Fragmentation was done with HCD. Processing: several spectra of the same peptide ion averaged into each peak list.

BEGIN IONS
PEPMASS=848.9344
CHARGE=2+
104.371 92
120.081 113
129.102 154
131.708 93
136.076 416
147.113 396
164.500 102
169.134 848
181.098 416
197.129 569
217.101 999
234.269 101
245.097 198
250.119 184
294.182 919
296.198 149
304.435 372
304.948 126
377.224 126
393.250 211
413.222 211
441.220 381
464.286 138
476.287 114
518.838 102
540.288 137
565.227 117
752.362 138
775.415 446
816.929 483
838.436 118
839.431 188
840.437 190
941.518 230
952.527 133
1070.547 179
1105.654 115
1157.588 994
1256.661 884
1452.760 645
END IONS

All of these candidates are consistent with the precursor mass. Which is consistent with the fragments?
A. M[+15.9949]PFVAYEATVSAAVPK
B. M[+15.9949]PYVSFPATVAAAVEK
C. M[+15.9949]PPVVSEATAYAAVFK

C, peptide M[+15.9949]PPVVSEATAYAAVFK.

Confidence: 99%
Explained peaks:
- 120.081: imm(F)
- 129.102: y1-H2O
- 136.076: imm(Y)
- 147.113: y1
- 169.134: internal PV-CO
- 181.098: b2-CH4SO
- 197.129: internal PV
- 217.101: a2
- 245.097: b2
- 294.182: y2
- 296.198: internal PVV
- 377.224: b4-CH4SO
- 393.250: y3
- 413.222: a4
- 441.220: b4
- 464.286: y4
- 476.287: b5-CH4SO
- 540.288: b5
- 775.415: y15²⁺
- 816.929: prec-CH4SO²⁺
- 840.437: prec-NH3²⁺
- 941.518: y9
- 1070.547: y10
- 1157.588: y11
- 1256.661: y12
- 1452.760: y14